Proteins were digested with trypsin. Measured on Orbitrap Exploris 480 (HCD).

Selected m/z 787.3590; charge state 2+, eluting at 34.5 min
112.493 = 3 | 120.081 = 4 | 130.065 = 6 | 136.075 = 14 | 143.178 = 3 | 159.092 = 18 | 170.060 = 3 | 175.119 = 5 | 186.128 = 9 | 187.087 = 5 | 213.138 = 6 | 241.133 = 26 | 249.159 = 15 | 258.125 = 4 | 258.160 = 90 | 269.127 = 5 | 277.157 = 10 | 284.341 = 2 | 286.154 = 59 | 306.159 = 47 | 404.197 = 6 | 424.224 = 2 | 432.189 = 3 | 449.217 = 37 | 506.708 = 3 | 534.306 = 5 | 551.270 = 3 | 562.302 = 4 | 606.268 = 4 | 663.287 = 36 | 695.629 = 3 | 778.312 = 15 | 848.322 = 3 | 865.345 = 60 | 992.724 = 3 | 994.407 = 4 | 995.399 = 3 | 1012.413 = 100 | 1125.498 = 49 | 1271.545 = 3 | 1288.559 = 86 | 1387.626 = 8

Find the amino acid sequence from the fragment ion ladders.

The precursor ion (m/z 787.3590, charge 2+) has a neutral mass of 1572.703 Da.

y series | from C-terminus | start H2O + H+ (19.018):
y1 175.119: +156.101 = R
y2 306.159: +131.040 = M
y 606.268: +300.109 = maybe H + Y, or N + W; order not shown
y 663.287: +57.019 = G
y 778.312: +115.025 = D
y 865.345: +87.033 = S
y 1012.413: +147.068 = F
y 1125.498: +113.085 = L/I
y 1288.559: +163.061 = Y
y 1387.626: +99.067 = V
Delta mass, final y ion to intact peptide (MH+): 186.08 = W

For the b series, read from the N-terminus and start from a proton (1.007):
b2 286.154: +285.147 = maybe E + R, or V + W; order not shown
b3 449.217: +163.063 = Y
b4 562.302: +113.085 = L/I

That gives WVYLFSDG[300.109 Da]MR; these steps do not settle the rest. Mass does not tell L from I, so L stands for either.

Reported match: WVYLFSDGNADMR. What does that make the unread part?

NAD weighs 300.107, for the gap of 300.109.
Calculated mass 1572.703 Da; observed 1572.703 Da.

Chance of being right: 0.99
Matched peaks: 1012.413 y9, 258.160 a2, 1288.559 y11, 865.345 y8, 286.154 b2, 1125.498 y10, 306.159 y2, 449.217 b3, 663.287 y6, 159.092 imm. W, 249.159 int YL-CO, 778.312 y7, 136.075 imm. Y, 277.157 int YL, 1387.626 y12, 175.119 y1, 534.306 a4, 562.302 b4, 120.081 imm. F, 994.407 y9-H2O, 606.268 y5, 1271.545 y11-NH3, 848.322 y8-NH3, 506.708 y9^2+, 424.224 int YLF